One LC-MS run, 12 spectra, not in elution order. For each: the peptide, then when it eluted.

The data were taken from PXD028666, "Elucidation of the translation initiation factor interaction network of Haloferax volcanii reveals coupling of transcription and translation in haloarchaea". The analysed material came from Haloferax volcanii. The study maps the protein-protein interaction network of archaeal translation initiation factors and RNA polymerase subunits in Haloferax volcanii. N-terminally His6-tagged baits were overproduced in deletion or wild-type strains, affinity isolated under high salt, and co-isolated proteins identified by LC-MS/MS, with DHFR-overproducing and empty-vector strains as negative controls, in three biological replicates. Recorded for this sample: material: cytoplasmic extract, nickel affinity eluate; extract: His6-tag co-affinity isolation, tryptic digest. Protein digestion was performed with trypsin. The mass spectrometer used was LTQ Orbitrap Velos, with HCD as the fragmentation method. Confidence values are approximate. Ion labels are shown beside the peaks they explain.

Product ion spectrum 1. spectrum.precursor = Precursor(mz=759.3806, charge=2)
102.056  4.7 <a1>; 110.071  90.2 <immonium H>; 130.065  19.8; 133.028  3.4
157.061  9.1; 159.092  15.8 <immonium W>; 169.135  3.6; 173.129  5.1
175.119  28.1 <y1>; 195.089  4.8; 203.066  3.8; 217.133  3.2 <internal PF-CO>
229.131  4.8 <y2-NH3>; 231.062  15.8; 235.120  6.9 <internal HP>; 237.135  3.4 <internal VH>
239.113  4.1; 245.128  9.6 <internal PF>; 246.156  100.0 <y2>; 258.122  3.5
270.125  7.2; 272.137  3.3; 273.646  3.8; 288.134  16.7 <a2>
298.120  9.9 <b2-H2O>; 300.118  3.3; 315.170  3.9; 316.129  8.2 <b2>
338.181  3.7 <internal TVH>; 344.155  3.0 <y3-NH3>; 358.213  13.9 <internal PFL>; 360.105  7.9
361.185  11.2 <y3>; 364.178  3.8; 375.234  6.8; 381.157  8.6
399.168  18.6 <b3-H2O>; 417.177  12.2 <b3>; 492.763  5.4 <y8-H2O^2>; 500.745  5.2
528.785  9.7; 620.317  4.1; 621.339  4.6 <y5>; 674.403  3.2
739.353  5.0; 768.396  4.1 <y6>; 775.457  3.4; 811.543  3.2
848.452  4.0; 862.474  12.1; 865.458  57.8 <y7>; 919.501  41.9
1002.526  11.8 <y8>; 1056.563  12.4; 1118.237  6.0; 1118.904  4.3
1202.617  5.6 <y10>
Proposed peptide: EWTVHPFLFDAR (very strong)
RT (min): 105.3

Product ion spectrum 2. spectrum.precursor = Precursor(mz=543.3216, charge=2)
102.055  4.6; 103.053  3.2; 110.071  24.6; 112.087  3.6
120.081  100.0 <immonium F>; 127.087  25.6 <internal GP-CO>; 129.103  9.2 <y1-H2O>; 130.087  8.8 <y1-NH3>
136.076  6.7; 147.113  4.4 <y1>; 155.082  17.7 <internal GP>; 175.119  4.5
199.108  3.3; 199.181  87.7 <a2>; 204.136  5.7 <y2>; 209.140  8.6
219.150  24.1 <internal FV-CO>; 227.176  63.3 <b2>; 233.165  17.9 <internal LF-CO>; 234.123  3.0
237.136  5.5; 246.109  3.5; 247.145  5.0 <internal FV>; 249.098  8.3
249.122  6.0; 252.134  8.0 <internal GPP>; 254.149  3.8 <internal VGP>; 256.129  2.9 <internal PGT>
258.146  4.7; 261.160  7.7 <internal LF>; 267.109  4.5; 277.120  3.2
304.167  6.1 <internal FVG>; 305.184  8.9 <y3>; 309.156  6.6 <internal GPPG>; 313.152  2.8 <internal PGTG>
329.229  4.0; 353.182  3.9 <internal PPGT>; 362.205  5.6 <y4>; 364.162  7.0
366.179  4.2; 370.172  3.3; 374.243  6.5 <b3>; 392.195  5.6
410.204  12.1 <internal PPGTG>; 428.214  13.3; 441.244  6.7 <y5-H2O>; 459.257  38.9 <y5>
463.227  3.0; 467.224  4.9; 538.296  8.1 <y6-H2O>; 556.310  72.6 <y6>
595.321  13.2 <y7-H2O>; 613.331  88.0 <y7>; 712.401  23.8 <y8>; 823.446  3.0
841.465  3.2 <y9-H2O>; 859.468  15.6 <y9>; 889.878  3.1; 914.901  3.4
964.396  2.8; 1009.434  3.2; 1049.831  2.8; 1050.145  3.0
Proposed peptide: ILFVGPPGTGK (very strong)
RT (min): 77.6

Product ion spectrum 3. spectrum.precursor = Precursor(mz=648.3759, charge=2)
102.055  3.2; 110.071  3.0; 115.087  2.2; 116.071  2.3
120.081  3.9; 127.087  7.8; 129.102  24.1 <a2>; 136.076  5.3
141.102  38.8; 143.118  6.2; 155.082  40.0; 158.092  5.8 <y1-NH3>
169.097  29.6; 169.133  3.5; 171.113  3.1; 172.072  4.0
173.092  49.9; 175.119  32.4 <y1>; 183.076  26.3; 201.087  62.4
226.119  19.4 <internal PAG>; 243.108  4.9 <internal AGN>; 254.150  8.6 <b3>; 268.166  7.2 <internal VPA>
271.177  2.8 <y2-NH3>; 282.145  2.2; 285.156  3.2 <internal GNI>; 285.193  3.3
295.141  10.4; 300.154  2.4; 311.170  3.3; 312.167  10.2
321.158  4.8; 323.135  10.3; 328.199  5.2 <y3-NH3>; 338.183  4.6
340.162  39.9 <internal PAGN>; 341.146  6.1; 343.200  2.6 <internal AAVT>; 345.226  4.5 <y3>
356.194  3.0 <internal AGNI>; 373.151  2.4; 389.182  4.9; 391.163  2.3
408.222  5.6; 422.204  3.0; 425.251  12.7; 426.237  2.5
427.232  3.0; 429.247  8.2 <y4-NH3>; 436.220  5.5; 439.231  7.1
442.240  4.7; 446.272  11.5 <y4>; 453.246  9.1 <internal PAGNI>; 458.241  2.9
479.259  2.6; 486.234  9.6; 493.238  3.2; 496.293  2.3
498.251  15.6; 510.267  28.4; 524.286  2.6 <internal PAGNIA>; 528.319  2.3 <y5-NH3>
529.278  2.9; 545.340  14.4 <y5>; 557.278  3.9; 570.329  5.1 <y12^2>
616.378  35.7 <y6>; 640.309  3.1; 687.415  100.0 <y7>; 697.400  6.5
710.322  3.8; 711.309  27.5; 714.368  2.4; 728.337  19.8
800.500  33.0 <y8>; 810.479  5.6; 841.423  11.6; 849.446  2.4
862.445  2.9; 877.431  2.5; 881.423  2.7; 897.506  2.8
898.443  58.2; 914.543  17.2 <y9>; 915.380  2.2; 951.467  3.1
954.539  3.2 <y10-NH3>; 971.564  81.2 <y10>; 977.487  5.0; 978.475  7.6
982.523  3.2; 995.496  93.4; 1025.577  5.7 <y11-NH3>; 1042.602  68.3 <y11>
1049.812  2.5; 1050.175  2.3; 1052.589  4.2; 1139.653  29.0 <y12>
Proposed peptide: GVPAGNIAAVTGLR (very strong)
RT (min): 77.0

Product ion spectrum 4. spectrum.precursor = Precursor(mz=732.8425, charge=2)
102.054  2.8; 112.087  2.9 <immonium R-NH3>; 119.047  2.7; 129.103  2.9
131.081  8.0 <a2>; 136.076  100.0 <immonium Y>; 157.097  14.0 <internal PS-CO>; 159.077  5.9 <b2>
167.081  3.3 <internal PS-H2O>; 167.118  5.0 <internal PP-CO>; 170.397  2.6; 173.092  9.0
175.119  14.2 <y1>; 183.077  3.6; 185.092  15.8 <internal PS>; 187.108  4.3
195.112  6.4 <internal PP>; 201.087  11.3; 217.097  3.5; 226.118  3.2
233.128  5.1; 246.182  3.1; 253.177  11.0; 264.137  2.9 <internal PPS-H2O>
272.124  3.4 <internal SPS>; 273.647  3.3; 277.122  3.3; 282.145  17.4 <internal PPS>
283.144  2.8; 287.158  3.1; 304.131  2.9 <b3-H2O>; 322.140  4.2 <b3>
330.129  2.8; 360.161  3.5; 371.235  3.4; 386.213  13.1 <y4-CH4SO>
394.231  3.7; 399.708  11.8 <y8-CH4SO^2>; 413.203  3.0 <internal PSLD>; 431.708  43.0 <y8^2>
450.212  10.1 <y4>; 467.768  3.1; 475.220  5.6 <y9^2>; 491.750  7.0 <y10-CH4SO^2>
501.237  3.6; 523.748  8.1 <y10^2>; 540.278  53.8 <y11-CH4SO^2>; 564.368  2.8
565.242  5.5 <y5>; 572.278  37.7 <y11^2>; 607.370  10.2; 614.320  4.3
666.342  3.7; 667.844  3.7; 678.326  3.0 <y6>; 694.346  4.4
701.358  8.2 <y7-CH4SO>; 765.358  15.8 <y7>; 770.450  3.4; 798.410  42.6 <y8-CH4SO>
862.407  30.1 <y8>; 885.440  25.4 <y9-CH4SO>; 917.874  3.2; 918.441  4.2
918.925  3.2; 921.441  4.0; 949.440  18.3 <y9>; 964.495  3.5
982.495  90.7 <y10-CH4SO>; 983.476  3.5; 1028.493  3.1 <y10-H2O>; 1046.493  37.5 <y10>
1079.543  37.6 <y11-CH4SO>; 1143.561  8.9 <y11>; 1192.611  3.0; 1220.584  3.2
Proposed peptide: SAYPPSPSLDM[Oxidation]AGR (very strong)
RT (min): 50.1

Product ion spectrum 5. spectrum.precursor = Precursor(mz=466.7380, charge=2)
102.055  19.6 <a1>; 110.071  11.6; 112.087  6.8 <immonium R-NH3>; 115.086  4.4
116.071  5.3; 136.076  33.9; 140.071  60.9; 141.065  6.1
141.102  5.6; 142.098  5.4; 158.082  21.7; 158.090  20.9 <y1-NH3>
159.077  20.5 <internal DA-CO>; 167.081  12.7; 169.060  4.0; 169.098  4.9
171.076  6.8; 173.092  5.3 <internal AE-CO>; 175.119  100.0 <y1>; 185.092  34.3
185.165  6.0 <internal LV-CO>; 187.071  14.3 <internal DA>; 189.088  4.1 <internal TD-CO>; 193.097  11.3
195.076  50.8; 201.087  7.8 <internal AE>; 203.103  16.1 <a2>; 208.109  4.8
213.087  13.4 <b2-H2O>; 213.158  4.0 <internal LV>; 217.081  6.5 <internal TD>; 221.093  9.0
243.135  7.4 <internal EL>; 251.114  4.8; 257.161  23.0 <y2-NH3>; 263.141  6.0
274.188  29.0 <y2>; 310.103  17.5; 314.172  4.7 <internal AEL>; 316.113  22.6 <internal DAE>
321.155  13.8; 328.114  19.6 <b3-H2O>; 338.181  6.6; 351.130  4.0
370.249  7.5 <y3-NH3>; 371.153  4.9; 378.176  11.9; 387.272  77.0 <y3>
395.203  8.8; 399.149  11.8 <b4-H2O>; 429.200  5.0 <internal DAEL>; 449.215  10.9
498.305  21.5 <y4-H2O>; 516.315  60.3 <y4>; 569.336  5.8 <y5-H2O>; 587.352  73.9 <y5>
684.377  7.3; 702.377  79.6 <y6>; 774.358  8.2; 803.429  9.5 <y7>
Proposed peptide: ETDAELVR (very strong)
RT (min): 70.0

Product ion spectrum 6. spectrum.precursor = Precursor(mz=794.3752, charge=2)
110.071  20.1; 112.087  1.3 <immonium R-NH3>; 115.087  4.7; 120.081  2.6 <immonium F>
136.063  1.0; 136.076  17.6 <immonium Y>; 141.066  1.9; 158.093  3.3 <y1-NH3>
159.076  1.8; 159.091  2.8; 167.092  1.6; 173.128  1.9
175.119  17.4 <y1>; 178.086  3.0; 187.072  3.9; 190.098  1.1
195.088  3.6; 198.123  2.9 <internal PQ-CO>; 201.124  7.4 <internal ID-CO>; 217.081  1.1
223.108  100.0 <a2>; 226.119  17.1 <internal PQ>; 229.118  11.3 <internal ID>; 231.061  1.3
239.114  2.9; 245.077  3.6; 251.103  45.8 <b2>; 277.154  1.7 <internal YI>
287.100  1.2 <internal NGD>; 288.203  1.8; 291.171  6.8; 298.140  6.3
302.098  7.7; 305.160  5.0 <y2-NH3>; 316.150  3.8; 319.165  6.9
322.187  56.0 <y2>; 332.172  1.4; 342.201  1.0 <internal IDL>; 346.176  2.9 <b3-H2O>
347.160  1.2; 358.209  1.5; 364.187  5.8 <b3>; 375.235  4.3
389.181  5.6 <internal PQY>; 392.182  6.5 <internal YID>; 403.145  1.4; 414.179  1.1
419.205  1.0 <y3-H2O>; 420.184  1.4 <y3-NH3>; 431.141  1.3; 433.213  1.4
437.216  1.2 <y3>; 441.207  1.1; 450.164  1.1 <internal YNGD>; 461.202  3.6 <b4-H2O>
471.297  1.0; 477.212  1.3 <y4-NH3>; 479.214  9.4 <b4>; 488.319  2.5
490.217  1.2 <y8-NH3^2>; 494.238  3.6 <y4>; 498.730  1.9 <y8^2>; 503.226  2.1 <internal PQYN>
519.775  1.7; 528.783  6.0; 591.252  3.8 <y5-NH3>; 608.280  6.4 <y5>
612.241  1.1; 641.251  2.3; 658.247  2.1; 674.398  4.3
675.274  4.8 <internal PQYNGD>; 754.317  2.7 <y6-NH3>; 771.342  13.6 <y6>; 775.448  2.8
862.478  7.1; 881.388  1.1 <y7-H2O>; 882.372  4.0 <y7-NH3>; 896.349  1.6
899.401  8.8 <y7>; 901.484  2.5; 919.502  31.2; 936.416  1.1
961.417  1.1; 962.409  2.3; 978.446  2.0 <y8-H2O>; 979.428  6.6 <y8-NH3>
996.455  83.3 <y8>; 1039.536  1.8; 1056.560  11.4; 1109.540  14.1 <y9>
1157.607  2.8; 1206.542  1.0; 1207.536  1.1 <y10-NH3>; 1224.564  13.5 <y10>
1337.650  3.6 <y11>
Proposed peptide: SYIDLPQYNGDFR (very strong)
RT (min): 88.1

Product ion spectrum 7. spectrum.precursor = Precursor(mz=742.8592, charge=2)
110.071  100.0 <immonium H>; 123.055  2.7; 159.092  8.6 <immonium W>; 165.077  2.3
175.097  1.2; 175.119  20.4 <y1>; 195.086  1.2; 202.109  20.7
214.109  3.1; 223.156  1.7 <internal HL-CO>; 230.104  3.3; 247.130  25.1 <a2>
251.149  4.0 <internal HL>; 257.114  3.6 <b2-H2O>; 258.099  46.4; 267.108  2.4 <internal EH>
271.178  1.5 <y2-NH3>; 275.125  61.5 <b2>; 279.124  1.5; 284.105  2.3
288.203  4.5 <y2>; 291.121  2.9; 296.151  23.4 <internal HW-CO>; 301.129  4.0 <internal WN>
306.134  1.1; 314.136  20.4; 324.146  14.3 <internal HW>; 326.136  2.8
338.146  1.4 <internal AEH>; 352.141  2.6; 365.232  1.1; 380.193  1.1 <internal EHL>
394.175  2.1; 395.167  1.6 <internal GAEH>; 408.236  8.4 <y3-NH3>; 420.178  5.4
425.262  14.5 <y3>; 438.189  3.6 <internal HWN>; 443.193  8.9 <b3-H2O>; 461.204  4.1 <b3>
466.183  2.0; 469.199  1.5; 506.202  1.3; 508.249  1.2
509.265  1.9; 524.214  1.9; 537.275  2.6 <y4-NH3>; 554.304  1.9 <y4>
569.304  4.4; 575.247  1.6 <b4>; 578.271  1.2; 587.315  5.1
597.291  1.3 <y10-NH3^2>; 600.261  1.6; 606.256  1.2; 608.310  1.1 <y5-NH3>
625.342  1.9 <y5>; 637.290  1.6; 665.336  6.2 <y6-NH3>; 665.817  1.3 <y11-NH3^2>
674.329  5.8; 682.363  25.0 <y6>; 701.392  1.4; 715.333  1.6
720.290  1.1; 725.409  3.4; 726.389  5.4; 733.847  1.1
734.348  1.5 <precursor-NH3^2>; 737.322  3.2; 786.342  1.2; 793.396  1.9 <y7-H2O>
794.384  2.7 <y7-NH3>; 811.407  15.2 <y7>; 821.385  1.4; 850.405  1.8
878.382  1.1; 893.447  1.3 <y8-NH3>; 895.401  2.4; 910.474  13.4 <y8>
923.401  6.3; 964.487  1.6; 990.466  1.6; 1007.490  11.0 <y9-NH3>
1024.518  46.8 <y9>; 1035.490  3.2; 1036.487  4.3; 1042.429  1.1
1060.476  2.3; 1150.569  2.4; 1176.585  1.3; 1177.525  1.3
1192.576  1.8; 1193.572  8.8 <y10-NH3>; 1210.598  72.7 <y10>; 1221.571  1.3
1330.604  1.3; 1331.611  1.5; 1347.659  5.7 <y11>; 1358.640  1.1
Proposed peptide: HHWNVEGAEHLR (very strong)
RT (min): 26.3

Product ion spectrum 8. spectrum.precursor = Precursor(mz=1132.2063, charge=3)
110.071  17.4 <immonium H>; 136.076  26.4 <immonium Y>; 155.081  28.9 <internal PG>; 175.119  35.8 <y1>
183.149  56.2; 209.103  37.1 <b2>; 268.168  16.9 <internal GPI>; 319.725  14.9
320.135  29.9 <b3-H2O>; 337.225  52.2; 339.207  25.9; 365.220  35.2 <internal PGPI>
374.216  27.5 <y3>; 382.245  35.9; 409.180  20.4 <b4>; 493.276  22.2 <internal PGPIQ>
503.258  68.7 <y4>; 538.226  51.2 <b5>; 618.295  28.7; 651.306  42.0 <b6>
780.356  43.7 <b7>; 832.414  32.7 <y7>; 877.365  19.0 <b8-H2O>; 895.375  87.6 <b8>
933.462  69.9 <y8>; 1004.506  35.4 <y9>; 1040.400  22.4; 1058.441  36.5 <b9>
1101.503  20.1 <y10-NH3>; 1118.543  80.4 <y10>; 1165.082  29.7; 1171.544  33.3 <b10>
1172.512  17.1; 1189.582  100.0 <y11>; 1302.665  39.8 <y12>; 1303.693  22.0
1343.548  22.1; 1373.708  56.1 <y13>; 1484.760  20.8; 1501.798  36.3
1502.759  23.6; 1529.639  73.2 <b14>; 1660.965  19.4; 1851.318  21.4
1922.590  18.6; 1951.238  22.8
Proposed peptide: HAEAELEDYLGDADPGPIQALANATTLDEAQR (very strong)
RT (min): 123.7

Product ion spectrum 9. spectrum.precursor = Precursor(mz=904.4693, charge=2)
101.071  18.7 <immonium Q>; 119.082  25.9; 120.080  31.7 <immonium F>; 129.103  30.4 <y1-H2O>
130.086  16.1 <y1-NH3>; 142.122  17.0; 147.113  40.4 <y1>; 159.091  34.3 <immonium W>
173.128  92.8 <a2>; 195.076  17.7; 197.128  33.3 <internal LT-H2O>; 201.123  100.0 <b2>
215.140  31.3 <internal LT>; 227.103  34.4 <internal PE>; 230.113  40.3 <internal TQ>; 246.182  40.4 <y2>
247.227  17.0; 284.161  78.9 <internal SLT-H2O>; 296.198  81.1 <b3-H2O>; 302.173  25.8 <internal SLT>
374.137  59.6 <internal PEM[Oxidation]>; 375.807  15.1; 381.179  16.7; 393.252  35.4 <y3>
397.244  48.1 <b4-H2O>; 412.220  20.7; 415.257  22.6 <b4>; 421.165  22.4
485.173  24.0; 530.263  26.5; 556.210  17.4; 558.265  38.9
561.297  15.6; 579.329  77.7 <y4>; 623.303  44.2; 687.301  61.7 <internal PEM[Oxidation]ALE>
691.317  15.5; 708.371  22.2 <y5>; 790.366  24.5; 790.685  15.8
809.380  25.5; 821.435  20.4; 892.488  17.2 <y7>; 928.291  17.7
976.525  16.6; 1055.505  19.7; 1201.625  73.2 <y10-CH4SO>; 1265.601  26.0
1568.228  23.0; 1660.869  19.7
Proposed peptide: LSLTQPEM[Oxidation]ALEWFVK (very strong)
RT (min): 129.2

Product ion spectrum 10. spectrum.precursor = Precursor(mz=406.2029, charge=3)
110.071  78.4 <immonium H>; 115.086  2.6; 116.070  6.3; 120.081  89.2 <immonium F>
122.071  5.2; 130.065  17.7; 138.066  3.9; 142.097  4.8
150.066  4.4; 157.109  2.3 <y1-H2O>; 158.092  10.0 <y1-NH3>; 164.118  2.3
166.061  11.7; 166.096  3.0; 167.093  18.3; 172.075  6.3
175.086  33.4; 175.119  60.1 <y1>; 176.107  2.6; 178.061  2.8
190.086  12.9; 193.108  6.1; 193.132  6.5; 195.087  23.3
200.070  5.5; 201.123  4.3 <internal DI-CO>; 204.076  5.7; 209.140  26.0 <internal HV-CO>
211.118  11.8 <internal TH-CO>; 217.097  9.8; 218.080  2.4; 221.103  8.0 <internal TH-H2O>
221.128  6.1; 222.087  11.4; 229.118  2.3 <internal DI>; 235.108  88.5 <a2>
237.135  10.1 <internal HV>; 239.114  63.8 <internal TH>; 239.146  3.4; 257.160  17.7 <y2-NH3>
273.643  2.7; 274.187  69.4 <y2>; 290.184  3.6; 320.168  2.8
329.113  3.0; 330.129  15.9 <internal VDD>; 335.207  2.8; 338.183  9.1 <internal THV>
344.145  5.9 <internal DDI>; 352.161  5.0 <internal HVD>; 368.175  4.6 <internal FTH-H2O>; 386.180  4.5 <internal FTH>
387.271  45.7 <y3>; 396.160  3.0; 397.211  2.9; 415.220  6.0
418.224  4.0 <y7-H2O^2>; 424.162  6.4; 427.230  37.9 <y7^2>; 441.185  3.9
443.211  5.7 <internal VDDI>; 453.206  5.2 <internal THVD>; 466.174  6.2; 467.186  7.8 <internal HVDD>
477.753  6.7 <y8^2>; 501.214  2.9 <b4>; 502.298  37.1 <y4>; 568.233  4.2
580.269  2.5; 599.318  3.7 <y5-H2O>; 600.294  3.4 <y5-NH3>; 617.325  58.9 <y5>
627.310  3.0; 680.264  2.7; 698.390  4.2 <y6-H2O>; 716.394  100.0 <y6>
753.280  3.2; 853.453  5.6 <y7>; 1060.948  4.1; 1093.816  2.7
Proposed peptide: DFTHVDDIVR (very strong)
RT (min): 63.8

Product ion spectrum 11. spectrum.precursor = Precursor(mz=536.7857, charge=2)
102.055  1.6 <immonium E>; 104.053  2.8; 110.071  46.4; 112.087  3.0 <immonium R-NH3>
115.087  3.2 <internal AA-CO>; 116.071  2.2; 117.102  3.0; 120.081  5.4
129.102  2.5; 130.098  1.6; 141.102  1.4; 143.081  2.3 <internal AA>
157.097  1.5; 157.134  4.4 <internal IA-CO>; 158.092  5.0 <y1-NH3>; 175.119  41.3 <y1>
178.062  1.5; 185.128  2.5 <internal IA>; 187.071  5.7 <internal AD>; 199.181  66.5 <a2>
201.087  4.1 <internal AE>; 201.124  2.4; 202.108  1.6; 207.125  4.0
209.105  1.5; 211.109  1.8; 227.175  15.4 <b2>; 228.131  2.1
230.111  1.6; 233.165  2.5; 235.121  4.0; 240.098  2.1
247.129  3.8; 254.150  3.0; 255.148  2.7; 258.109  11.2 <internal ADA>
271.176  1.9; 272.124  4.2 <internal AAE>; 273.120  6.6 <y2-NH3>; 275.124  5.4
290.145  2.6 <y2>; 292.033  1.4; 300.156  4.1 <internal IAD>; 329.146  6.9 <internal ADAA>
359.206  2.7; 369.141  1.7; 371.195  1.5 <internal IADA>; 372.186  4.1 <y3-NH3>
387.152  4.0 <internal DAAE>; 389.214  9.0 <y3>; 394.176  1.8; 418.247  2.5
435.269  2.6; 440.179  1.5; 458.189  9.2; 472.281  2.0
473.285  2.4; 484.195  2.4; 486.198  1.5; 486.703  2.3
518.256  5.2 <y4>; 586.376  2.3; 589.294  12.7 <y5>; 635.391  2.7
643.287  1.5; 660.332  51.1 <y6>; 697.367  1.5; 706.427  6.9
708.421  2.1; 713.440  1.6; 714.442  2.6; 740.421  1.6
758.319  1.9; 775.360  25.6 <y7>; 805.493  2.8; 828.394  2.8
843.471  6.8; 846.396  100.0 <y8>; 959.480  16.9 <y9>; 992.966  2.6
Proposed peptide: IIADAAEVDR (very strong)
RT (min): 39.7

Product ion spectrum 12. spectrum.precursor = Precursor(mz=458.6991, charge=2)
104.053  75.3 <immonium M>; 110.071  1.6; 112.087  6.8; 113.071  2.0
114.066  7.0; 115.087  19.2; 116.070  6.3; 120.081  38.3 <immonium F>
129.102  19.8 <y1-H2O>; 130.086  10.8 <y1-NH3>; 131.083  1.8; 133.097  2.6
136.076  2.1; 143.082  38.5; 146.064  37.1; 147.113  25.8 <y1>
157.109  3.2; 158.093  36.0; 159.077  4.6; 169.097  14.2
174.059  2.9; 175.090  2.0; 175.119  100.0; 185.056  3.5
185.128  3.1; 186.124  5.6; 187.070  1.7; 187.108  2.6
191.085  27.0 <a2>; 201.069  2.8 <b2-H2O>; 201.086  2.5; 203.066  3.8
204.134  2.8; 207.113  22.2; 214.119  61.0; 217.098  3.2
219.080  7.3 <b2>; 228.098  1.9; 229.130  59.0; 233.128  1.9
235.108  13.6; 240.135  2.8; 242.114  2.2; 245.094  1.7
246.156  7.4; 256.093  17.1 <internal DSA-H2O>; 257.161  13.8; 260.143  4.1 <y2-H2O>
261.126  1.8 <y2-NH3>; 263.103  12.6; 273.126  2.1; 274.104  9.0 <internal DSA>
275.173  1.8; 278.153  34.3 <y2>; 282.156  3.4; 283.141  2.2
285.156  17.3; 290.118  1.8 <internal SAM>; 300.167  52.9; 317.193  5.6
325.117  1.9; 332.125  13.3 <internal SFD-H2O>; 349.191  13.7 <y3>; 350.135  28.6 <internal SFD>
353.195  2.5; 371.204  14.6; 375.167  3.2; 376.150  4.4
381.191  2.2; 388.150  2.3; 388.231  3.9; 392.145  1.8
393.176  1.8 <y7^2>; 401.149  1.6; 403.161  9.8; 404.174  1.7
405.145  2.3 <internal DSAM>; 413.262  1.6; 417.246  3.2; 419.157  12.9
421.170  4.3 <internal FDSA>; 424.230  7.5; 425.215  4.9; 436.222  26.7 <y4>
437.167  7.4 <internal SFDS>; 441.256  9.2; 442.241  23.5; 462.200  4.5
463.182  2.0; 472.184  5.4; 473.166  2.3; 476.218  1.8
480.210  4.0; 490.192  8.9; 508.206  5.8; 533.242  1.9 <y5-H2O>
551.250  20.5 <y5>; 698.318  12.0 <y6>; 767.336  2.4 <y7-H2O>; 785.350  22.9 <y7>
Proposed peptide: MSFDSAMK (very strong)
RT (min): 48.6